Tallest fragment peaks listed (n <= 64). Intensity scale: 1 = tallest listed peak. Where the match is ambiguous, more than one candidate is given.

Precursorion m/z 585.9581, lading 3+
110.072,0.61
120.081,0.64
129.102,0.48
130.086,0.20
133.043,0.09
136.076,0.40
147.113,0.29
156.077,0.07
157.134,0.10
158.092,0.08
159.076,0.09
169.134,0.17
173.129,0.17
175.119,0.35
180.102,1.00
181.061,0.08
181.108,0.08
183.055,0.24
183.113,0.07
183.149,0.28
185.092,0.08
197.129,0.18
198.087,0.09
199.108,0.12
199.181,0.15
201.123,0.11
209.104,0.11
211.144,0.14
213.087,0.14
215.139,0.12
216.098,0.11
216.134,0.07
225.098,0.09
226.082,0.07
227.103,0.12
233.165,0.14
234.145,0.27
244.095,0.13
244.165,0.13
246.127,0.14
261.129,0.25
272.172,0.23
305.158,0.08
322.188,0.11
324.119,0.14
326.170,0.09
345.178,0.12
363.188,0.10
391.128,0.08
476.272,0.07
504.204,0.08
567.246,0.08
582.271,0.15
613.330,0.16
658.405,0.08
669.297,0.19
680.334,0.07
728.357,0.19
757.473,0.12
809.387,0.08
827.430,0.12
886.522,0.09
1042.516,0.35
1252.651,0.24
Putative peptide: LM[Oxidation]QDPLSQVDHIESK
Confidence: very strong, 99%
Not ruled out: none found
PTMs: oxidation on M2 | Precursor error: +0.9 ppm | Matched intensity: 34% | Cleavages seen: 10 of 14 | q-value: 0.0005 | Neutral mass: 1754.852 Da
Peak identities:
110.072,0.61 [imm. H]
120.081,0.64 [none]
129.102,0.48 [y1-H2O+]
130.086,0.20 [y1-NH3+]
133.043,0.09 [none]
136.076,0.40 [none]
147.113,0.29 [y1+]
156.077,0.07 [none]
157.134,0.10 [none]
158.092,0.08 [none]
159.076,0.09 [none]
169.134,0.17 [none]
173.129,0.17 [none]
175.119,0.35 [none]
180.102,1.00 [none]
181.061,0.08 [none]
181.108,0.08 [none]
183.055,0.24 [none]
183.113,0.07 [none]
183.149,0.28 [none]
185.092,0.08 [none]
197.129,0.18 [b2-CH4SO+]
198.087,0.09 [none]
199.108,0.12 [none]
199.181,0.15 [none]
201.123,0.11 [none]
209.104,0.11 [none]
211.144,0.14 [none]
213.087,0.14 [none]
215.139,0.12 [none]
216.098,0.11 [none]
216.134,0.07 [y2-H2O+]
225.098,0.09 [none]
226.082,0.07 [none]
227.103,0.12 [none]
233.165,0.14 [none]
234.145,0.27 [y2+]
244.095,0.13 [none]
244.165,0.13 [none]
246.127,0.14 [none]
261.129,0.25 [b2+]
272.172,0.23 [none]
305.158,0.08 [none]
322.188,0.11 [none]
324.119,0.14 [none]
326.170,0.09 [int. DPL]
345.178,0.12 [y3-H2O+]
363.188,0.10 [y3+]
391.128,0.08 [int. M[Oxidation]QD]
476.272,0.07 [y4+]
504.204,0.08 [none]
567.246,0.08 [none]
582.271,0.15 [none]
613.330,0.16 [y5+]
658.405,0.08 [none]
669.297,0.19 [none]
680.334,0.07 [none]
728.357,0.19 [y6+]
757.473,0.12 [none]
809.387,0.08 [none]
827.430,0.12 [y7+]
886.522,0.09 [none]
1042.516,0.35 [y9+]
1252.651,0.24 [y11+]

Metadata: Organisms in this study: Spodoptera frugiperda and Trichoplusia ni. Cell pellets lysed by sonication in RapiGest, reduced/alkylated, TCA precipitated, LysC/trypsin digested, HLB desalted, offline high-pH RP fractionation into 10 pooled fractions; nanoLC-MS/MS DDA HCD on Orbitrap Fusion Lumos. Recorded for this sample: strain: Sf21; material: cells; extract: tryptic peptides, high pH reversed-phase prefractionated; method: MaxQuant Andromeda peak list, HCD FTMS. For digestion, trypsin was used. Processing: isotope clusters collapsed and converted to charge 1; other peaks left as measured.